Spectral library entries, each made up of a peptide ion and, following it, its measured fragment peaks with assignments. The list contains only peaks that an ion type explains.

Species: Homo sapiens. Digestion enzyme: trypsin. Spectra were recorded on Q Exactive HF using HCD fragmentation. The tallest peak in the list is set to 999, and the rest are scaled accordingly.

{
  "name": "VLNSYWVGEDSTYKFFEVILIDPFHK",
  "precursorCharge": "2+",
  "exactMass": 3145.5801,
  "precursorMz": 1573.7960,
  "peak_list": [[266.161, 99, "y2-H2O"], [284.172, 203, "y2"], [365.148, 43, "NSY internal"], [382.188, 88, "PFH internal"], [510.284, 83, "y4-H2O"], [528.294, 999, "y4"], [549.302, 45, "a5"], [559.288, 61, "b5-H2O"], [577.301, 88, "b5"], [643.320, 264, "y5"], [735.381, 44, "a6"], [745.360, 47, "b6-H2O"], [746.352, 86, "b6-NH3"], [756.407, 103, "y6"], [763.377, 146, "b6"], [845.422, 75, "b7-NH3"], [862.445, 99, "b7"], [869.488, 231, "y7"], [982.577, 112, "y8"], [1081.647, 71, "y9"], [1143.081, 51, "y19++"], [1192.621, 48, "y20++"], [1210.698, 65, "y10"], [1285.664, 75, "y21++"], [1357.763, 92, "y11"], [1504.823, 149, "y12"], [1564.801, 111, "precursor-H2O++"], [1565.297, 243, "precursor-NH3++"], [1632.925, 98, "y13"], [1789.844, 75, "b15"], [1796.009, 69, "y14"], [1897.030, 46, "y15"], [1984.069, 164, "y16"], [2065.975, 69, "b17"], [2099.094, 115, "y17"], [2165.042, 59, "b18"], [2228.138, 41, "y18"], [2278.155, 92, "b19"], [2285.167, 351, "y19"], [2384.239, 136, "y20"], [2391.186, 75, "b20"], [2504.306, 58, "b21"], [2505.305, 103, "b21 M+1"], [2570.306, 74, "y21"], [2602.295, 43, "b22-NH3"], [2619.316, 316, "b22"]]
}
Assignment confidence: confident

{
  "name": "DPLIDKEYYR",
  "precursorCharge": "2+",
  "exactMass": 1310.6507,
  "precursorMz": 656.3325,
  "peak_list": [[102.056, 76, "immonium E"], [136.076, 218, "immonium Y"], [175.120, 392, "y1"], [183.149, 180, "PL-CO internal"], [185.092, 197, "a2"], [211.144, 208, "PL internal"], [213.088, 249, "b2"], [326.172, 428, "b3"], [397.208, 355, "b7-H2O++"], [439.261, 102, "b4"], [493.750, 102, "y7++"], [501.249, 121, "y3"], [550.289, 122, "y8++"], [598.820, 999, "y9++"], [630.287, 175, "y4"], [647.321, 111, "precursor-H2O++"], [758.384, 369, "y5"], [873.411, 807, "y6"], [986.493, 612, "y7"], [1099.572, 211, "y8"]]
}
Assignment confidence: confident